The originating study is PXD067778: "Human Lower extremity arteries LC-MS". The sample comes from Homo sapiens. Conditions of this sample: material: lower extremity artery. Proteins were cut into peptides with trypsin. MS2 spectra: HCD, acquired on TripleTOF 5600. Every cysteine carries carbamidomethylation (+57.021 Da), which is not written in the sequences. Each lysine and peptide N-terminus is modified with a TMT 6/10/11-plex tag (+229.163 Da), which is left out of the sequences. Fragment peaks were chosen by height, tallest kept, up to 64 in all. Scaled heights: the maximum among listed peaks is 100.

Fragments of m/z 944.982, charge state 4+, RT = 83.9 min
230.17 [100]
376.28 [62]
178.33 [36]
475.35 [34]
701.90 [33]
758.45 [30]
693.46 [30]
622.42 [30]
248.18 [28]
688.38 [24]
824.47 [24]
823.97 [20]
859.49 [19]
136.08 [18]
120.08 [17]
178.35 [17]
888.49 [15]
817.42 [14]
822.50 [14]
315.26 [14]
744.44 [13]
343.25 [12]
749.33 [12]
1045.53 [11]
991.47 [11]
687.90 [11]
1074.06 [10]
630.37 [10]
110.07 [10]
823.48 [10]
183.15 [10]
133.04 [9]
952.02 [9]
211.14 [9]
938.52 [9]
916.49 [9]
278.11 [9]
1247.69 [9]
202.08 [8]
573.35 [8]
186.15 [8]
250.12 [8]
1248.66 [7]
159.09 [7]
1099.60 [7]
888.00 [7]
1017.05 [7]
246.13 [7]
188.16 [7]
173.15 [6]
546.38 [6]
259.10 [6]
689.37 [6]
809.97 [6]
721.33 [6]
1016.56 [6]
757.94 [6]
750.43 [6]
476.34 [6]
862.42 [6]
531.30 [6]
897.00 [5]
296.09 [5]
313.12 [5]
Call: LTEDEVEKLMAGQEDSNGCINYEAFVK
P(correct): 99%
Could also be: none
Molecular formula: C155[13C]12H265N36[15N]3O55S2
Monoisotopic mass: 3775.8893 Da
Share of listed intensity explained: 67%
Bonds covered: 20 of 26
Observed mass: 3775.899 Da
Marked peaks: imm(F) = 120.08, imm(C(cam)) = 133.04, imm(Y) = 136.08, int. SN = 202.08, whole tag = 230.17, int. NY-CO = 250.12, int. SNG = 259.10, int. NY = 278.11, a1 = 315.26, b1 = 343.25, y1 = 376.28, y2 = 475.35, b3 = 573.35, y3 = 622.42, b4 = 688.38, y4 = 693.46, b8^2+ = 701.90, b9^2+ = 758.45, b5 = 817.42, y5 = 822.50, b10^2+ = 823.97, b10^2+ iso1 = 824.47, b11^2+ = 859.49, b12^2+ = 888.00, a6 = 888.49, b6 = 916.49, b13^2+ = 952.02, b14^2+ = 1016.56, b7 = 1045.53, b15^2+ = 1074.06, y7 = 1099.60